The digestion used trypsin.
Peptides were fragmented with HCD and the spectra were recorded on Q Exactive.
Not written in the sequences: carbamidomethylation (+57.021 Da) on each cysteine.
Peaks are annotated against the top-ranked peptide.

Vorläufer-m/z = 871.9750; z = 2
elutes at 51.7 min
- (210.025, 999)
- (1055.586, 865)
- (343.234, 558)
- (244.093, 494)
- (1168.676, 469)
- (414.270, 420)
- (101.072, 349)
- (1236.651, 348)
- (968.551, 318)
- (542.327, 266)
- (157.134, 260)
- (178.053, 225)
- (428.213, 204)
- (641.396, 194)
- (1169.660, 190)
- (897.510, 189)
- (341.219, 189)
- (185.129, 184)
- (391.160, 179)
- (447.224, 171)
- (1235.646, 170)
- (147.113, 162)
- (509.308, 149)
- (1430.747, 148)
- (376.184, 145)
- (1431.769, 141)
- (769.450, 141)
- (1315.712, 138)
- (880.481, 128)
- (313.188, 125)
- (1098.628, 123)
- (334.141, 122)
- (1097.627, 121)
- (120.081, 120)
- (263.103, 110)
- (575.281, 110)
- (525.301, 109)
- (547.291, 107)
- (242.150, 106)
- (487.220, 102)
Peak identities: 101.072 [Imm-Q] | 120.081 [Imm-F] | 147.113 [y1] | 157.134 [a2] | 185.129 [b2] | 242.150 [internal LQ] | 244.093 [internal QD] | 263.103 [internal DF] | 313.188 [b3] | 343.234 [y3] | 376.184 [internal DFL] | 391.160 [internal QDF] | 414.270 [y4] | 428.213 [b4] | 525.301 [y5-NH3] | 542.327 [y5] | 575.281 [b5] | 641.396 [y6] | 769.450 [y7] | 880.481 [y8-NH3] | 897.510 [y8] | 968.551 [y9] | 1055.586 [y10] | 1168.676 [y11] | 1430.747 [y13]
Possible sequences: {"ALQDFLSAQQVQAPVK": "confident"}
Monoisotopic mass: 1741.9363 Da | Error: -0.5 ppm | Bonds covered: 13 of 15 | Protein match: Protein-arginine deiminase type-4 (PADI4, Q9UM07) | Neutral mass: 1741.935 Da | Cleavage: one end was not made by the enzyme